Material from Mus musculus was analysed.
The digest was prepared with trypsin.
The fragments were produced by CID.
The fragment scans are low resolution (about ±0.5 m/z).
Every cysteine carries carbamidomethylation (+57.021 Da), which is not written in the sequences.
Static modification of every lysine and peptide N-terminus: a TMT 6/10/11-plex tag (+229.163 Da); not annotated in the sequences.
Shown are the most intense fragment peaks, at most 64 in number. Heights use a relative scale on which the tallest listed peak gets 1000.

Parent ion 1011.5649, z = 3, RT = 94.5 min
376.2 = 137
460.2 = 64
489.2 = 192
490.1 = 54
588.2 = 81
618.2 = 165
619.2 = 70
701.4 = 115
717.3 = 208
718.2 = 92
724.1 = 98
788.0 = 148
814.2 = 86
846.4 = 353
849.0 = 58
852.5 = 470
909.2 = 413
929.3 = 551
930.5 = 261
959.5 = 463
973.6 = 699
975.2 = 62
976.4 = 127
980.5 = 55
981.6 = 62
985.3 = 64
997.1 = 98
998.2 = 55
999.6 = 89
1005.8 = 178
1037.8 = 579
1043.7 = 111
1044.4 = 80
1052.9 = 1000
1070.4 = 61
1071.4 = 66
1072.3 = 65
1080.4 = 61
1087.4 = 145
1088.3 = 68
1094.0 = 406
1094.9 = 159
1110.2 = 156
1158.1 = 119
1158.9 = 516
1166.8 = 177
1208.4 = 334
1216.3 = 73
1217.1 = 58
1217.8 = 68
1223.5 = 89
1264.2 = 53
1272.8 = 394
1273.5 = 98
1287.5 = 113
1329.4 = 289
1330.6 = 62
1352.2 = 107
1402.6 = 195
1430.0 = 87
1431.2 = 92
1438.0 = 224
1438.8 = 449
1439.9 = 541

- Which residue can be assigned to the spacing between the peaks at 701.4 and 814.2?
  The interval measures 112.8 and matches leucine or isoleucine (L/I), residue mass 113.1.

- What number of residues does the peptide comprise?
  Residues: 19.

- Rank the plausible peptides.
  {"TEQLLDCKQELEQIEVELK": "99%"}

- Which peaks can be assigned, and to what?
  m/z 376.2: y1
m/z 460.2: b2
m/z 489.2: y2
m/z 490.1: y2 M+1
m/z 588.2: b3
m/z 618.2: y3
m/z 619.2: y3 M+1
m/z 701.4: b4
m/z 717.3: y4
m/z 718.2: y4 M+1
m/z 724.1: b8(2+)
m/z 788.0: b9(2+)
m/z 814.2: b5
m/z 846.4: y5
m/z 852.5: b10(2+)
m/z 909.2: b11(2+)
m/z 929.3: b6
m/z 930.5: b6 M+1
m/z 959.5: y6
m/z 973.6: b12(2+)
m/z 1037.8: b13(2+)
m/z 1052.9: y13(2+)
m/z 1070.4: y7-NH3
m/z 1071.4: b7-H2O
m/z 1087.4: y7
m/z 1088.3: y7 M+1
m/z 1094.0: b14(2+)
m/z 1110.2: y14(2+)
m/z 1158.9: b15(2+)
m/z 1166.8: y15(2+)
m/z 1208.4: b16(2+)
m/z 1223.5: y16(2+)
m/z 1272.8: b17(2+)
m/z 1287.5: y17(2+)
m/z 1329.4: b18(2+) or y9

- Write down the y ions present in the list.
  y1, y2, y3, y4, y5, y6, y7, y13, y14, y15, y16 and y17.

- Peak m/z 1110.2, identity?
  The identity of the m/z 1110.2 peak is y14(2+): the last 14 residues (DCKQELEQIEVELK), charge 2+.

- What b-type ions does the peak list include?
  b2, b3, b4, b5, b6, b8, b9, b10, b11, b12, b13, b14, b15, b16 and b17.